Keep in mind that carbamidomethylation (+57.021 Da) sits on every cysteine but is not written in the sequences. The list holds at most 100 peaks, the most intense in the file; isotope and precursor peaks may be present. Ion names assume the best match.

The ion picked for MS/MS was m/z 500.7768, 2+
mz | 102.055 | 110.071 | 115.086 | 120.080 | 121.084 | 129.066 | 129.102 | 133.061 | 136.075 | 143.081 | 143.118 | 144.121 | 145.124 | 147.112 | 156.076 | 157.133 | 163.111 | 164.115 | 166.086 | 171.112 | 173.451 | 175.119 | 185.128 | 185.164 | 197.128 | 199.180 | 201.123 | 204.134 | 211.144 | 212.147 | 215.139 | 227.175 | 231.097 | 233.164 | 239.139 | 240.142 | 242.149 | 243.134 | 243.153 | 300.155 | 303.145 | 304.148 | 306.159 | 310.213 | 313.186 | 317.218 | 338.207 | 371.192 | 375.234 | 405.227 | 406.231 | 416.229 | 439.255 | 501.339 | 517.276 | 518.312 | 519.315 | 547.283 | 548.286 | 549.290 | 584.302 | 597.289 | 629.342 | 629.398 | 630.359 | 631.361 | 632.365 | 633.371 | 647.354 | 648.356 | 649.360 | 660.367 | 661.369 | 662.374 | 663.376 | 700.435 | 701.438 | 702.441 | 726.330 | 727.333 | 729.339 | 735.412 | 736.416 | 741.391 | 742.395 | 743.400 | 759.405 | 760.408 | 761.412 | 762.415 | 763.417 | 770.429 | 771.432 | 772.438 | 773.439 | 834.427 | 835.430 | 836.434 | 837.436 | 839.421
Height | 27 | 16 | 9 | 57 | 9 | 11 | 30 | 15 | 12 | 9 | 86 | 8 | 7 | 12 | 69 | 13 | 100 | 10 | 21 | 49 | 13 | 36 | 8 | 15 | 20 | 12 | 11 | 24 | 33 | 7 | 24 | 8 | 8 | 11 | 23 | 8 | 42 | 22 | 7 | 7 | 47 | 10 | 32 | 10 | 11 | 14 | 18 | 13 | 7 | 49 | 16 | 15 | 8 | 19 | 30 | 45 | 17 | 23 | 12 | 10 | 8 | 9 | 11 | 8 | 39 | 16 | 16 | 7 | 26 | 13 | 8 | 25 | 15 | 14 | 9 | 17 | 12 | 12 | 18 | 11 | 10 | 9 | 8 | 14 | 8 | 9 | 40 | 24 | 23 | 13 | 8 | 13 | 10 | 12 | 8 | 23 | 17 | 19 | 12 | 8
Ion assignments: y1 +H at 156.08; y2 +F at 303.15; y3 +L at 416.23; y4 +T at 517.28; y5 +L at 630.36; y6 +E at 759.41; b2 +AG at 129.07; b3 +I at 242.15; b4 +E at 371.19; y6-18 at 741.39; internal GIE at 300.16; immonium E at 102.06; immonium H at 110.07; immonium F at 120.08; immonium F isotope at 121.08; b3 isotope at 243.15; y2 isotope at 304.15; y5 isotope at 631.36; y6-18 isotope at 742.40; y6 isotope at 760.41; y6 2nd isotope at 761.41; y6 3rd isotope at 762.42
Putative peptide: AGIELTLFH
Conf.: secure
Modified residues: none; Chemical formula: C47H73N11O13; Monoisotopic mass: 999.5389 Da; Matched intensity: 28%; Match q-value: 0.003; Protein's organism: Escherichia coli; Cleavage: one end was not made by the enzyme; Order not fixed by the main ion series: A1-G2

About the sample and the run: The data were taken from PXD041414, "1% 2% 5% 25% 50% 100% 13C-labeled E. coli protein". Species: Escherichia coli. Recorded for this sample: material: cells; medium: M9 minimal medium with glucose; extract: TCA-acetone protein extract, FASP tryptic digest; treatment: 13C-glucose labelling; dose: 5% 13C atom abundance. Digestion: trypsin. The mass spectrometer used was Orbitrap Fusion, with HCD as the fragmentation method.